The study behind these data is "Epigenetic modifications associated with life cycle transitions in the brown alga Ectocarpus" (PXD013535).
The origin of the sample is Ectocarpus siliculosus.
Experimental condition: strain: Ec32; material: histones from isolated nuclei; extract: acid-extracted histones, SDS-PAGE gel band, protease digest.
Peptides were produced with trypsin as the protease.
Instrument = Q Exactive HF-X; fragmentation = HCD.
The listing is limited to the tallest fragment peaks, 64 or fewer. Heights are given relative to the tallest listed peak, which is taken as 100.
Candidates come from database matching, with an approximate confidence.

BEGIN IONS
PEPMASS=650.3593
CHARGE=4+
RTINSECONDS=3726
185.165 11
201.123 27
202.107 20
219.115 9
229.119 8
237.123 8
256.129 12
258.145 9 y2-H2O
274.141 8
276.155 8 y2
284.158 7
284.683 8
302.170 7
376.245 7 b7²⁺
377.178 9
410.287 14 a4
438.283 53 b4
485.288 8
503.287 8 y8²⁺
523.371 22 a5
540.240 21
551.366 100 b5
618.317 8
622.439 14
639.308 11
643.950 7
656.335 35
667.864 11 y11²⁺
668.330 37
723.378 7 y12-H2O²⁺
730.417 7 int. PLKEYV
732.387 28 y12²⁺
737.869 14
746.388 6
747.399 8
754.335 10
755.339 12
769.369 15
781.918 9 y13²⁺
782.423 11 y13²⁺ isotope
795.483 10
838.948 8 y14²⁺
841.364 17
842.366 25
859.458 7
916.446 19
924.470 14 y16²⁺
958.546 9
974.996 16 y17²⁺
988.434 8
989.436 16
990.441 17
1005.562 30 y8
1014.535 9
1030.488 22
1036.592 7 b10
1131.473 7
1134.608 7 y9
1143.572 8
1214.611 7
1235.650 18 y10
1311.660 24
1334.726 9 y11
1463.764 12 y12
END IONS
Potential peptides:
1) RAPIIVTGNNVEVTEPLKEYVEK (prob. 99%)
Mods: none | Molecular formula: C116H192N30O37 | Calculated mass: 2597.4065 Da | Mass error: +0.6 ppm | Share of listed intensity explained: 43% | Bonds covered: 12 of 22 | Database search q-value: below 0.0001 | Protein: Ribosomal protein rpS22, plastidal (rps22, D8LG85) | Residues: 65-87 | Species: Ectocarpus siliculosus
Likely interfering peptide: VLKPGGELYFSDVYSDR (3+, m/z 649.00): y3 377.18, y4 540.24, y5 639.31, y6 754.34, y7 841.36, y8 988.43